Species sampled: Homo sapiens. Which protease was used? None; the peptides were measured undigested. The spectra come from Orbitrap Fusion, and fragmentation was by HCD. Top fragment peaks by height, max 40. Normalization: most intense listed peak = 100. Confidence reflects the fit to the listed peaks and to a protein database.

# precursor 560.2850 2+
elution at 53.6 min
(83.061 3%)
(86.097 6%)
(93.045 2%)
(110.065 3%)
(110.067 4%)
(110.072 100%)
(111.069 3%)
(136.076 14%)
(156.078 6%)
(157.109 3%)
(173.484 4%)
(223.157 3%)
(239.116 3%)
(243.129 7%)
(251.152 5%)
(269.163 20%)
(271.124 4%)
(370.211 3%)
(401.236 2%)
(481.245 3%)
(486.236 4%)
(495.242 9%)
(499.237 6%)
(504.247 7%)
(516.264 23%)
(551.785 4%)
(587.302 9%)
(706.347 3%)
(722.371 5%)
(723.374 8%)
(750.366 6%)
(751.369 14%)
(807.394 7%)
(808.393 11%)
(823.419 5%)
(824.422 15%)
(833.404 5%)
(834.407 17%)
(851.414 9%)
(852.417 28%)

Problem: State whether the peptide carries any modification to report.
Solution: No reportable modification.

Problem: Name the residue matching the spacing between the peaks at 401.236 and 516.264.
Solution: Spacing 115.028 -> aspartate (D), residue mass 115.027.

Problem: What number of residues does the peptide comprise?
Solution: Residues: 9.

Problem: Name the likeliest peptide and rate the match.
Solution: RMIDAYTHL
Certainty: 99%
Competing matches: n/a

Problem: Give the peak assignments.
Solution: 86.097 [L/I immonium], 110.072 [H immonium], 136.076 [Y immonium], 239.116 [TH internal], 251.152 [y2-H2O], 269.163 [y2], 271.124 [b2-NH3], 370.211 [y3], 401.236 [b3], 499.237 [b4-NH3], 516.264 [b4], 587.302 [b5], 722.371 [a6], 750.366 [b6], 823.419 [a7], 833.404 [b7-H2O], 851.414 [b7]

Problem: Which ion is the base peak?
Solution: It is H immonium at m/z 110.072: the immonium ion of histidine.

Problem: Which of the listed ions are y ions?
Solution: y2 and y3.

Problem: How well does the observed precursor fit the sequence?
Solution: Error +1.1 ppm vs. calculated m/z 560.2844.